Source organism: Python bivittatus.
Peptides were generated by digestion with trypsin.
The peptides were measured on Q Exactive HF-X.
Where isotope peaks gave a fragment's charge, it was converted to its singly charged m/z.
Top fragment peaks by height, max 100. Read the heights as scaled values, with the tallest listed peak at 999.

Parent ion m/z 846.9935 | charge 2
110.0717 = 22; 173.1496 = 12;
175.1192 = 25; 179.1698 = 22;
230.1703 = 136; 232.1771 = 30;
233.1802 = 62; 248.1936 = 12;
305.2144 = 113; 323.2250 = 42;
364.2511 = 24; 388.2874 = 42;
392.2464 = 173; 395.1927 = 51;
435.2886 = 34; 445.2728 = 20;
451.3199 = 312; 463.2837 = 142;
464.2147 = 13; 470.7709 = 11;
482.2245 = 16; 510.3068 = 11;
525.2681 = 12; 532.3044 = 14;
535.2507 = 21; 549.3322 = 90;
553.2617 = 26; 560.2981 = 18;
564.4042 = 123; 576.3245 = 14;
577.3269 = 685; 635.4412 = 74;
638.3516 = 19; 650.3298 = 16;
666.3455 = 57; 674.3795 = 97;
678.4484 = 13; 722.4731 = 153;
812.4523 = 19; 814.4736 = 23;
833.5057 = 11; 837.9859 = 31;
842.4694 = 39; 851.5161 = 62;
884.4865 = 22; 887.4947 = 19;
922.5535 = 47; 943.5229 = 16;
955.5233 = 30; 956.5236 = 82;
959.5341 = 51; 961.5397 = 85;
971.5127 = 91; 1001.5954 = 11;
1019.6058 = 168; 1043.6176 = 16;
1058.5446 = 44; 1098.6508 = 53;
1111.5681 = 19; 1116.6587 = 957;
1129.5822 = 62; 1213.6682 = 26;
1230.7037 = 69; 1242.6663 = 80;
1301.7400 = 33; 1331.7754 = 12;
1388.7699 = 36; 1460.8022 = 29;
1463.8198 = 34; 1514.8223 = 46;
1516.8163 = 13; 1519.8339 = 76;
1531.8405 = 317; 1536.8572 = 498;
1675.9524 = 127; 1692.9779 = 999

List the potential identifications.
(tmtpro)-SANPPAESALK(tmtpro)
Match confidence: 0.99

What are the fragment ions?
451.3199 is y1, 564.4042 is y2, 635.4412 is y3, 722.4731 is y4, 851.5161 is y5, 922.5535 is y6, 1019.6058 is y7, 510.3068 is y7 2+, 1116.6587 is y8, 1230.7037 is y9, 1301.7400 is y10, 392.2464 is b1, 463.2837 is b2, 577.3269 is b3, 674.3795 is b4, 842.4694 is b6, 971.5127 is b7, 1058.5446 is b8, 1129.5822 is b9, 1242.6663 is b10, 833.5057 is y5-H2O, 1001.5954 is y7-H2O, 1098.6508 is y8-H2O, 1213.6682 is y9-NH3, 445.2728 is b2-H2O, 560.2981 is b3-NH3, 1111.5681 is b9-H2O, 364.2511 is a1, 435.2886 is a2, 549.3322 is a3, 814.4736 is a6, 943.5229 is a7, 837.9859 is p-H2O 2+, 1692.9779 is p, 395.1927 is internal-PPAE, 482.2245 is internal-PPAES, 553.2617 is internal-PPAESA, 305.2144 is whole tag

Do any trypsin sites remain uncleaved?
None were missed.

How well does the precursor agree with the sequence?
Calculated m/z 846.9924 implies an error of +1.2 ppm.

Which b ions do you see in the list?
b1, b2, b3, b4, b6, b7, b8, b9 and b10.